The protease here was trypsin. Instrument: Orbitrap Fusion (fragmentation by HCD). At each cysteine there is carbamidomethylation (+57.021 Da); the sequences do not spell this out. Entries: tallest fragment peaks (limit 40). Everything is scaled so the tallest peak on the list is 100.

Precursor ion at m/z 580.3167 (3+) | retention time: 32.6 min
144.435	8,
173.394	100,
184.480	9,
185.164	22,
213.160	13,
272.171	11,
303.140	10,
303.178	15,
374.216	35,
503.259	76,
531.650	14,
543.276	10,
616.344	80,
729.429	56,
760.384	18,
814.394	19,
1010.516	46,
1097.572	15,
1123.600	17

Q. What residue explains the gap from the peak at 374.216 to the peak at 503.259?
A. The spacing of 129.043 matches glutamate (E), whose residue mass is 129.043.

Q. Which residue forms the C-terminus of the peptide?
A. Arginine, i.e. R.

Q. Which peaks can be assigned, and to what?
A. 303.18 -> y3, 374.22 -> y4, 503.26 -> y5, 616.34 -> y6, 729.43 -> y7, 213.16 -> b2, 543.28 -> b5, 814.39 -> b8, 1010.52 -> b10, 1123.60 -> b11, 185.16 -> a2

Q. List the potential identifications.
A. VIDSQVDGPVLIEAGAR
Match probability: 99%